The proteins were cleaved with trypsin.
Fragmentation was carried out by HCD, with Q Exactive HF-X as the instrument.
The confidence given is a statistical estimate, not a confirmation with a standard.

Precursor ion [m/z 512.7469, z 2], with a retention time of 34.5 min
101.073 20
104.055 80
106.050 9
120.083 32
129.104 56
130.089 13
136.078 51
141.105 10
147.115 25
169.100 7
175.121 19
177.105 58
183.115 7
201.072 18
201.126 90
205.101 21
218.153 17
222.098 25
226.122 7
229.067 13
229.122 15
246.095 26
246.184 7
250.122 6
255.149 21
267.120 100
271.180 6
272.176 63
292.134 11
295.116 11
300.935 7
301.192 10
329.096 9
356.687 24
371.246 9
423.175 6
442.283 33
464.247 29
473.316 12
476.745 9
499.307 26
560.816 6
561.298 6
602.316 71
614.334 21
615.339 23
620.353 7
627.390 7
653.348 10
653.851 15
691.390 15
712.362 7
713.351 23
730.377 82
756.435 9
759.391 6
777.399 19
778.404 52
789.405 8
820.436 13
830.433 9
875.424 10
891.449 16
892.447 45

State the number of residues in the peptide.
Number of residues: 8.

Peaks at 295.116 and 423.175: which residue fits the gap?
Observed difference: 128.059. Matching residue: glutamine (Q). Residue mass: 128.059.

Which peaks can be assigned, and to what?
175.121,y1
272.176,y2
442.283,y4
602.316,y5
730.377,y6
295.116,b2
423.175,b3
255.149,y2-NH3
713.351,y6-NH3
267.120,a2
101.073,immonium Q
104.055,immonium M
136.078,immonium Y

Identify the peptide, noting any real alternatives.
MYQC(cam)GLPR
Confidence: very high

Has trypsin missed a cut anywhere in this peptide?
Count: 0.

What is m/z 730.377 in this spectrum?
The peak at m/z 730.377 is y6: the last 6 residues (QCGLPR), charge 1+.